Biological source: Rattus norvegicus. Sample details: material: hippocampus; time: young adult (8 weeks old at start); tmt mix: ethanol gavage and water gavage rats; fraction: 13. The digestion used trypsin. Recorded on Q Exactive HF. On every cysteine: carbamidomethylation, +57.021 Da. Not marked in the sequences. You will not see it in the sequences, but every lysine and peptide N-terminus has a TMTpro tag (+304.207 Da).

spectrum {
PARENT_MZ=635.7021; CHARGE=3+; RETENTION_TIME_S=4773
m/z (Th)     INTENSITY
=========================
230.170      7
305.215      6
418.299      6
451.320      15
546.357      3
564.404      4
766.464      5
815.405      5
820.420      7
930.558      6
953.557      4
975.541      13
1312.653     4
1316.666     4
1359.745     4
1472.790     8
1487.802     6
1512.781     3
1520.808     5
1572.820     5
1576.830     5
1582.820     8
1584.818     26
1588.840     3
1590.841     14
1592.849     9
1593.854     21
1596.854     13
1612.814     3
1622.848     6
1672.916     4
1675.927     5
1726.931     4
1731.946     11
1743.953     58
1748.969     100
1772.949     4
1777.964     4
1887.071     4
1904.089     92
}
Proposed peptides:
1. LQGVLDSTLNSK with a sodium ion in place of a proton (+21.982 Da) (unlocalised) (low)
Matched peaks:
451.320  y1 +K
953.557  y6
1359.745  y10
1487.802  y11 +Q
418.299  b1 +L
546.357  b2 +Q
305.215  whole tag